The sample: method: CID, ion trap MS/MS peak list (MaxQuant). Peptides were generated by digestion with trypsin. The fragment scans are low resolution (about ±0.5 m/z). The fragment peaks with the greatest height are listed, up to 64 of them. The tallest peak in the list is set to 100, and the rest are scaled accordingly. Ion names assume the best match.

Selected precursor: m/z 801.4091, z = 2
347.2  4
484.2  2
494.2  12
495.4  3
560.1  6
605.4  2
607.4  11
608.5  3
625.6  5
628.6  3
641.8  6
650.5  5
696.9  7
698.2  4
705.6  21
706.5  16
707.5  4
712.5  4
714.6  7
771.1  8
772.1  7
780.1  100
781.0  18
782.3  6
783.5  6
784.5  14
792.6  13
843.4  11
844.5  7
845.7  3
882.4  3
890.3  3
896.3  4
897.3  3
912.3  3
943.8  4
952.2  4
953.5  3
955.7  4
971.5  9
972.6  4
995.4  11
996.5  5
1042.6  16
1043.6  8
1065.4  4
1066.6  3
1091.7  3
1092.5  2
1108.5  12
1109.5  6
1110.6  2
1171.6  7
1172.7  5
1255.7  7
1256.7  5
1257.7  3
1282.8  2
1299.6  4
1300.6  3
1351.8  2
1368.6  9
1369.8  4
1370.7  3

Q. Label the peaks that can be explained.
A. {"y3": 347.2, "y4": 494.2, "y5": 607.4, "y7": 843.4, "y8": 971.5, "y9": 1042.6, "y10": 1171.6, "y11": 1299.6, "y11²⁺": 650.5, "b7": 896.3, "b8": 995.4, "b9": 1108.5, "b10": 1255.7, "b11": 1368.6, "y8-H2O": 953.5, "y12-H2O²⁺": 705.6, "precursor-H2O²⁺": 792.6, "y4 isotope": 495.4, "y5 isotope": 608.5, "y7 isotope": 844.5, "b7 isotope": 897.3, "y8 isotope": 972.6, "b8 isotope": 996.5, "y9 isotope": 1043.6, "b9 isotope": 1109.5, "y10 isotope": 1172.7, "b10 isotope": 1256.7, "y11 isotope": 1300.6, "b11 isotope": 1369.8}

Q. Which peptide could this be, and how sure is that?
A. [+43.0058]-MQQEAQHVLFLSK, fairly high, 90%

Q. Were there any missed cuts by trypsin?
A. Missed cleavages: none.